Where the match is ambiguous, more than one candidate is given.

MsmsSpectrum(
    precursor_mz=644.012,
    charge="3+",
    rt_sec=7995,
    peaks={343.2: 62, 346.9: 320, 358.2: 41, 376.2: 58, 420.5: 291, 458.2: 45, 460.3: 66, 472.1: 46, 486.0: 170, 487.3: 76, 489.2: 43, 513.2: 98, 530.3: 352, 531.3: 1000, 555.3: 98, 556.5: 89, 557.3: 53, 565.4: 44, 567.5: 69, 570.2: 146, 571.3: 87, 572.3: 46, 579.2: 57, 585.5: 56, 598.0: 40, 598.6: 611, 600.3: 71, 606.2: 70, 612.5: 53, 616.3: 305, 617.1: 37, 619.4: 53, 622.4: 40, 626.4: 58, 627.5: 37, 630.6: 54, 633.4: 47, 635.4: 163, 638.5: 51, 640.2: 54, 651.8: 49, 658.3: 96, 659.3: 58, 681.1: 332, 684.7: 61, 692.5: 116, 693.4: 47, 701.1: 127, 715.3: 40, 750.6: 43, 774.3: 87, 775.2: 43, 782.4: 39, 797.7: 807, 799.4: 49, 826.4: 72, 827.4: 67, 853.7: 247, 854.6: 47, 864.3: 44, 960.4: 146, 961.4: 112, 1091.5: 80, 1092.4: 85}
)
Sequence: (tmt)-IIVHFMWEDVQQR
Reliability: confident
Modified residues: a TMT 6/10/11-plex tag on the N-terminus
Formula: C86[13C]4H137N22[15N]O22S
Intensity explained: 27%
Bonds covered: 7 of 12
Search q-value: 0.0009
Source protein: Ubiquinol-cytochrome c reductase complex assembly factor 1 (UQCC1, Q9NVA1)
Taxon: Homo sapiens
Observed mass: 1929.014 Da
Explained peaks:
343.2 b1
346.9 b4^2
420.5 b5^2
486.0 b6^2
513.2 y4-NH3
530.3 y4
555.3 b3
692.5 b4
693.4 b4 isotope
701.1 b9^2
774.3 y6
775.2 y6 isotope
960.4 y7
961.4 y7 isotope
1091.5 y8

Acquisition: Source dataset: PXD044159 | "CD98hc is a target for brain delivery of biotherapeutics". Taxon: Homo sapiens. Digestion enzyme: trypsin. Note that the data were acquired on Orbitrap Fusion with CID fragmentation. The fragment scans are low resolution (about ±0.5 m/z).